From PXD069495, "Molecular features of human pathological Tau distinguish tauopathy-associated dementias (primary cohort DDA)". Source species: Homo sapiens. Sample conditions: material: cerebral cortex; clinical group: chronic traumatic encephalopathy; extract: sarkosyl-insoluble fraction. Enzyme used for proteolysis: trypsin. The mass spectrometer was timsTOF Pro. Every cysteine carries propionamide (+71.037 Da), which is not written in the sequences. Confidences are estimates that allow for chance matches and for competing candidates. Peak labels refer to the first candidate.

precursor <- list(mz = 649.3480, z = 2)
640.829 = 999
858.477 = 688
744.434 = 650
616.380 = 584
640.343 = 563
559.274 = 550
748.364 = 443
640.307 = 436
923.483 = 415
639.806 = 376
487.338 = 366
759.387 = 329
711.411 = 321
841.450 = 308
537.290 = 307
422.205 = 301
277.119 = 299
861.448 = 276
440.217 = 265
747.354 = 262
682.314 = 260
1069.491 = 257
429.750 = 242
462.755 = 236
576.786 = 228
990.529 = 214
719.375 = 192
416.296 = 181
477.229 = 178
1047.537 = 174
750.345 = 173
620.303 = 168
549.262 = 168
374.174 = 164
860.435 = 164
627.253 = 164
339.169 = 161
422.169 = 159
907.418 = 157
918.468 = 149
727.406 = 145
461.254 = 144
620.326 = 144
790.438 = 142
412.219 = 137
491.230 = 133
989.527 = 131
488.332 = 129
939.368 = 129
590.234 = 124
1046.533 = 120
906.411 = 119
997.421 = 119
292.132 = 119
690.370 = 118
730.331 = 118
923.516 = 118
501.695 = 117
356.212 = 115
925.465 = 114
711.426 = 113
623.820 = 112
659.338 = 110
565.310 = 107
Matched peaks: 640.83 parent-NH3++, 858.48 y7, 744.43 y6, 616.38 y5, 640.34 parent-H2O++, 487.34 y4, 841.45 y7-NH3, 537.29 y9++, 422.21 b4-H2O, 440.22 b4, 682.31 b6, 429.75 y7++, 416.30 y3, 339.17 b3, 727.41 y6-NH3, 412.22 a4
Top candidate: (-18.01)-EINTNQEALKR
Estimated confidence: 0.70